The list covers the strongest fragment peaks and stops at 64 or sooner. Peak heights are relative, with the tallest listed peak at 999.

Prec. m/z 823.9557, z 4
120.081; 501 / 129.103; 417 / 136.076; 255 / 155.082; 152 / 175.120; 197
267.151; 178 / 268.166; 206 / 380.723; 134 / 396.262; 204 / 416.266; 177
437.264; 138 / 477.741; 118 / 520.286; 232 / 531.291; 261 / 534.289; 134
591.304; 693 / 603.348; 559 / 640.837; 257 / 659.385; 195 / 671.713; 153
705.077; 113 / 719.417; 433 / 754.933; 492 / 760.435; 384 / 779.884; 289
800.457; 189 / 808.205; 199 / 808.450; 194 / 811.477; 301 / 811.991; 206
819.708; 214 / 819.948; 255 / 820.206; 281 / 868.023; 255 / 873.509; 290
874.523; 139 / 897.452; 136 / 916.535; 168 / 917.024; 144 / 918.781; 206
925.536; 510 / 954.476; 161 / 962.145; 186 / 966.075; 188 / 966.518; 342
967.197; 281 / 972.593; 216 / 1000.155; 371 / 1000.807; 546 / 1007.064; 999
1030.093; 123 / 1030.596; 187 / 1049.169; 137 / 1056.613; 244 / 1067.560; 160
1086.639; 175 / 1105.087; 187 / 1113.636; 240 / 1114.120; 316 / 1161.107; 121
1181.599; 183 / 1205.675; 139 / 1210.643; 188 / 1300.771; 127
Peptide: PGIKPMSADGLNVYDLLAHNTLVITKDAVAR
Confidence: 0.99
PTMs: none; Molecular formula: C146H242N40O44S; Calculated monoisotopic mass: 3291.7649 Da; Cleavages seen: 21 of 30; Measured neutral mass: 3291.794 Da; Termini: one end was not made by the enzyme
Explained peaks: Y immonium 136.076, b2 155.082, y1 175.120, b3 268.166, y7 2+ 380.723, b4 396.262, y4 416.266, y8 2+ 437.264, b10 2+ 477.741, y5 531.291, b11 2+ 534.289, b12 2+ 591.304, b13 2+ 640.837, y6 659.385, y18 3+ 671.713, y13 2+ 719.417, y14 2+ 754.933, y7 760.435, b15 2+ 779.884, y15 2+ 811.477, parent-NH3 4+ 819.708, y16 2+ 868.023, y8 873.509, b9 897.452, y17-H2O 2+ 916.535, y17-NH3 2+ 917.024, y17 2+ 925.536, b10 954.476, y27 3+ 966.518, y9 972.593, y18 2+ 1007.064, y19 2+ 1056.613, b11 1067.560, y20 2+ 1113.636, b22 2+ 1161.107, b12 1181.599, b23 2+ 1210.643, y12 1300.771

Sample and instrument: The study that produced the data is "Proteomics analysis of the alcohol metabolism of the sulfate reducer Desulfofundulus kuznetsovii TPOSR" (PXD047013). Sample species: Desulfofundulus sp. TPOSR. Experimental condition: strain: TPOSR (DSM 110707); genome: GCF_011393055.1; material: cells; treatment: lactate (20 mM) as electron donor; time: mid-exponential phase. Proteins were subjected to digestion with trypsin. The peptide ions were fragmented by HCD; the mass spectrometer was Orbitrap Exploris 480.